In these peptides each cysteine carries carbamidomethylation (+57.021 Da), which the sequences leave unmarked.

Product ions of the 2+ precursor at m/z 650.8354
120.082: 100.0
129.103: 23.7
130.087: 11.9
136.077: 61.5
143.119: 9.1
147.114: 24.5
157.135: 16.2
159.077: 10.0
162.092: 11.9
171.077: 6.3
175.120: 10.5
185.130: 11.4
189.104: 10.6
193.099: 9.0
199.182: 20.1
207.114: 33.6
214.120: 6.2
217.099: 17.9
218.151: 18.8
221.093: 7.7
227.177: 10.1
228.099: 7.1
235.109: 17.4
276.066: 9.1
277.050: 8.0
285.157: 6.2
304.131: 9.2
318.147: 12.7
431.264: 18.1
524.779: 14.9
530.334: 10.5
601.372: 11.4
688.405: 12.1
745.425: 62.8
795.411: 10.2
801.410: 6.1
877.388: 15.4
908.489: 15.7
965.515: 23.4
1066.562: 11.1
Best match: FSTGYGSAVNVAK [99%]
Modified residues: none
Chemical formula: C58H89N15O19
Theoretical neutral mass: 1299.6459 Da
Error: +7.9 ppm
Bonds covered: 10 of 12
Measured neutral mass: 1299.656 Da
Stretches of unproven order: F1-S2, N10-V11
Identified fragments: 120.08 is imm. F | 129.10 is y1-H2O | 130.09 is y1-NH3 | 136.08 is imm. Y | 147.11 is y1 | 159.08 is internal TG | 193.10 is internal GY-CO | 207.11 is a2 | 214.12 is internal VN | 217.10 is b2-H2O | 218.15 is y2 | 221.09 is internal GY | 235.11 is b2 | 285.16 is internal AVN | 318.15 is b3-H2O | 431.26 is y4 | 524.78 is y11-H2O++ | 530.33 is y5 | 601.37 is y6 | 688.41 is y7 | 745.43 is y8 | 908.49 is y9 | 965.52 is y10 | 1066.56 is y11

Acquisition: In terms of species, the sample is from Homo sapiens. Conditions of this sample: method: Q Exactive, LC-MS/MS. Fragmented by HCD.